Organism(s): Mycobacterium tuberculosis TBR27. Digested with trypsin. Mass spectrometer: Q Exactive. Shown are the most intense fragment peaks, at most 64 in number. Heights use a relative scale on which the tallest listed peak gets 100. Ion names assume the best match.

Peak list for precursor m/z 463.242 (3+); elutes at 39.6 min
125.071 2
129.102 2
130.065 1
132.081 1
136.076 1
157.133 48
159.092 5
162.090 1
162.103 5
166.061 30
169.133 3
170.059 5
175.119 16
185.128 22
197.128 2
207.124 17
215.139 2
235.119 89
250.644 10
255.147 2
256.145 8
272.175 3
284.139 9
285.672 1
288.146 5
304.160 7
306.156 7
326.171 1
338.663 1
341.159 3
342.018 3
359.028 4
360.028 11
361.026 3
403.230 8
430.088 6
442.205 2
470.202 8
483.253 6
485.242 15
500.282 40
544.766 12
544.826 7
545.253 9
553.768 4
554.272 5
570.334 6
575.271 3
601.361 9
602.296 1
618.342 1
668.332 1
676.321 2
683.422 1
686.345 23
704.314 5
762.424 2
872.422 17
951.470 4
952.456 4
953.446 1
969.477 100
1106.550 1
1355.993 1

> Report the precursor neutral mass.
1386.704 Da [(m/z − 1.00728) × 3].

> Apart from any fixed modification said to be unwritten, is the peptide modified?
No, nothing to report.

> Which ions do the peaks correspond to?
{"y1 +R": 175.119, "y2 +E": 304.160, "y3 +V": 403.230, "y4 +P": 500.282, "y4^2": 250.644, "y6 +GE": 686.345, "y7 +W": 872.422, "y8 +P": 969.477, "y8^2": 485.242, "y9^2 +H": 553.768, "y10^2 +P": 602.296, "b2 +LA": 185.128, "y4-17": 483.253, "y5-18^2": 306.156, "y6-18": 668.332, "y8-18": 951.470, "y8-17": 952.456, "y9-18^2": 544.766, "y9-17^2": 545.253, "a2": 157.133, "int(PV-28)": 169.133, "int(PV)": 197.128, "int(PH-28)": 207.124, "int(PH)": 235.119, "int(PW-28)": 256.145, "int(PW)": 284.139, "int(EPV)": 326.171, "int(PWG)": 341.159, "int(PWGE)": 470.202, "int(PHPWG)": 575.271, "int(PHPWGE)": 704.314, "W immonium": 159.092, "y9^2+i": 554.272, "y8-17+i": 953.446}

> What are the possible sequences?
1. LAPHPWGEPVER [99%]

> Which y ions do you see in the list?
y1, y2, y3, y4, y6, y7, y8, y9 and y10.